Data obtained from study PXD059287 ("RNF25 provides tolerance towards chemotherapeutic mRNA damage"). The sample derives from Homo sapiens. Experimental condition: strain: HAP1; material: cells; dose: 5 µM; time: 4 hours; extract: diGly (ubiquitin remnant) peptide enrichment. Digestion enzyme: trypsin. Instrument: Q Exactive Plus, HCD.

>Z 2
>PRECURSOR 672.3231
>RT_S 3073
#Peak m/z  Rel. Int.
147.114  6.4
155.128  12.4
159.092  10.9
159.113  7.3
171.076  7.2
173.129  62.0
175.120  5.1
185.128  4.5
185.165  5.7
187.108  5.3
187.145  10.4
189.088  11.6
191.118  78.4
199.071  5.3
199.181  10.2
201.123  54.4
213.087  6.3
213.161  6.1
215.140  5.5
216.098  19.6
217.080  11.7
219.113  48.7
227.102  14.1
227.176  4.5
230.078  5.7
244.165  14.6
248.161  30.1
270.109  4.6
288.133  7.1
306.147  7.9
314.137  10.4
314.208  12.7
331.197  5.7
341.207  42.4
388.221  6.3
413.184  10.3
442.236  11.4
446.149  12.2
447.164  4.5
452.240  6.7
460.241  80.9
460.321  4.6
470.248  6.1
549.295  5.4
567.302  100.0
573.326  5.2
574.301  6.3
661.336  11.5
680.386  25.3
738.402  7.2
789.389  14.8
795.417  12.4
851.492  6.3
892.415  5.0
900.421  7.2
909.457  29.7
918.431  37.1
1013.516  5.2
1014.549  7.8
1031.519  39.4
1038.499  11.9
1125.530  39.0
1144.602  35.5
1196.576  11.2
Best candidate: FASENDLPEWK[+8.0142]
Assignment confidence: very strong
Could also be: none
Calculated monoisotopic mass: 1342.6285 Da; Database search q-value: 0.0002; Protein's organism: Homo sapiens; Order not shown by the fragments: none
Assigned peaks:
y1 155.128
y2 341.207
y3 470.248
y4 567.302
y5 680.386
y6 795.417
y7 909.457
y8 1038.499
y9 1125.530
y10 1196.576
b2 219.113
b3 306.147
y3-H2O 452.240
y4-H2O 549.295
b3-H2O 288.133
a2 191.118
internal SE-CO 189.088
internal SE-H2O 199.071
internal SE 217.080
internal PE 227.102
internal ND 230.078
internal PEW 413.184
immonium W 159.092